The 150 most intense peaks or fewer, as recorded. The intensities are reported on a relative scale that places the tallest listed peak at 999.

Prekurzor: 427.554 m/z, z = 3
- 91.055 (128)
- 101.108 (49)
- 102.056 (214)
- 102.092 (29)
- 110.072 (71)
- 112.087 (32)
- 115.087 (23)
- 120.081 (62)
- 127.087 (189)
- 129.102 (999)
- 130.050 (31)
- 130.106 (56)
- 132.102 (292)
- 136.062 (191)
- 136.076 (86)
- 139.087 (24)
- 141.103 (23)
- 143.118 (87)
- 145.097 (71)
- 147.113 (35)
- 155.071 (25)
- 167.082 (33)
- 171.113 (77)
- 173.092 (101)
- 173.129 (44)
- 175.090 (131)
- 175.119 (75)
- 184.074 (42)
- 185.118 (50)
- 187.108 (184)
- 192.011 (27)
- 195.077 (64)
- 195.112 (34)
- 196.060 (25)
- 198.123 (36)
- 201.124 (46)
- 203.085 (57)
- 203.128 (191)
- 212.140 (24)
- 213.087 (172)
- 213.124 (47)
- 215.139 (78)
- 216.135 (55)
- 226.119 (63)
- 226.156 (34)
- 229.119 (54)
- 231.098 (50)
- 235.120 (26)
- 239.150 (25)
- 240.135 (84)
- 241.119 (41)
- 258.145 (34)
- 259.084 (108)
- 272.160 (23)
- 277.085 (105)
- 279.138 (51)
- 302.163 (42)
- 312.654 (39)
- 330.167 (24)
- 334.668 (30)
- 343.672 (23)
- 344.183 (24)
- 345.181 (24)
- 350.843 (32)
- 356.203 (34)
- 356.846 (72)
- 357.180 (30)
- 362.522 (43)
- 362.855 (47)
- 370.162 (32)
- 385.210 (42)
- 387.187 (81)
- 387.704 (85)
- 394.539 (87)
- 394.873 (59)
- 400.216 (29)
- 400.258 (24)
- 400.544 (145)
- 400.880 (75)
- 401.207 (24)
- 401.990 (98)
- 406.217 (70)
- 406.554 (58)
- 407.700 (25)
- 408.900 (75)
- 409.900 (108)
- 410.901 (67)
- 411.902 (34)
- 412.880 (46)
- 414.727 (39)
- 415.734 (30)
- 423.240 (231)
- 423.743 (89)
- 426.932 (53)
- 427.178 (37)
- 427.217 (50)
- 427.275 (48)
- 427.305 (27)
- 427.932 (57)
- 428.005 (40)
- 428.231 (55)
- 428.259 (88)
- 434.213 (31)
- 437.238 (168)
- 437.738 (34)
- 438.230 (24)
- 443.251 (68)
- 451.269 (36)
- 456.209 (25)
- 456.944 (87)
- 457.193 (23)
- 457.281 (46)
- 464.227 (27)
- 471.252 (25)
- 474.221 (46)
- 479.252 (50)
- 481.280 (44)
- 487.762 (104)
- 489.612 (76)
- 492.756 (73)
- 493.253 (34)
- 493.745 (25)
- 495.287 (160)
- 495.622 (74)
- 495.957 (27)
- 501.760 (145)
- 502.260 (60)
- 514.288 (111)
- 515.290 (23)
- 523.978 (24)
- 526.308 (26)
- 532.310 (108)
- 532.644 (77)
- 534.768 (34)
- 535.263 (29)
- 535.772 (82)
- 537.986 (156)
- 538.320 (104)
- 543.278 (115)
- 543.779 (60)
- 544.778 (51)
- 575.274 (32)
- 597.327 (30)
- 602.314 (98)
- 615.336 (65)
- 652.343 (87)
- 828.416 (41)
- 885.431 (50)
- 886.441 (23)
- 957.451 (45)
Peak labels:
132.102,y1
102.056,immonium E
437.238,b8 2+
501.760,b9 2+
514.288,y5-CH4SO
602.314,b5
387.704,b7 2+
240.135,b2-H2O
387.187,b3
215.139,y2-CH4SO
492.756,b9-H2O 2+
406.217,prec-CH4SO 3+
443.251,y4-CH4SO
615.336,y6-CH4SO
502.260,b9 2+ isotope
406.554,prec-CH4SO 3+ isotope
279.138,y2
101.108,a1
474.221,b4
241.119,b2-NH3
258.145,b2
437.738,b8 2+ isotope
370.162,b3-NH3
575.274,b10 2+
456.209,b4-H2O
344.183,y3-CH4SO
343.672,b6-NH3 2+
457.193,b4-NH3
515.290,y5-CH4SO isotope
Interpretation: KEESKTAVEM[Oxidation]L 0.99
PTMs: oxidation on M10; Chemical formula: C53H93N13O21S; Theoretical neutral mass: 1279.6330 Da; Observed mass: 1279.640 Da; Stretches of unproven order: K1-E2, T6-A7

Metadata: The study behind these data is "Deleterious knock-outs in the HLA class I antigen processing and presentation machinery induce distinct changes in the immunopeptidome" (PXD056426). Derived from Homo sapiens. Sample conditions: strain: HAP1; material: cultured cells; extract: HLA class I immunopeptides (W6/32 immunoprecipitation). These are peptides measured without any protease digest. For these measurements the instrument was Q Exactive HF and fragmentation was done by HCD.